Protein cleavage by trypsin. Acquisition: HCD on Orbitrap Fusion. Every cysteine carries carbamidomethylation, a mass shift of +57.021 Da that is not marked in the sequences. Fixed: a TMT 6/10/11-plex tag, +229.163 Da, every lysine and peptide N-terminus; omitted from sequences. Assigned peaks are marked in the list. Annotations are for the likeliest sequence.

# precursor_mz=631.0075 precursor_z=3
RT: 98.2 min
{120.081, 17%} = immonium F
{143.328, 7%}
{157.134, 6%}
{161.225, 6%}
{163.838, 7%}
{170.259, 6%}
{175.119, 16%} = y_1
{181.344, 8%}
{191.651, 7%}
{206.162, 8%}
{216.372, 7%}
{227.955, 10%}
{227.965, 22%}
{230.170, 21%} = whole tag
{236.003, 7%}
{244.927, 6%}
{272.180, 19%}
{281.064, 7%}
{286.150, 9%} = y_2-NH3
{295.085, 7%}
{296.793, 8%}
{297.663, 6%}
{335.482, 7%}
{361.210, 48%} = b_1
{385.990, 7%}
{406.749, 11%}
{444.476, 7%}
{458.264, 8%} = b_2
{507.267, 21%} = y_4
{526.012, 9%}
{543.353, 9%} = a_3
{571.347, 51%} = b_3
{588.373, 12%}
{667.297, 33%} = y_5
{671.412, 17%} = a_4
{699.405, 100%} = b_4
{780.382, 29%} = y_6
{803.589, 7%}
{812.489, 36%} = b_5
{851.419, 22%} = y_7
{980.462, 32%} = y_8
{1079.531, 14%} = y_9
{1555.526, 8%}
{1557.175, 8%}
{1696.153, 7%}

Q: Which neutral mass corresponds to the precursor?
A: The neutral mass is 1890.001 Da, from (m/z − 1.00728) × 3.

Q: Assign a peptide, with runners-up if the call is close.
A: MPLQLVEALCGFQR
ID confidence: firm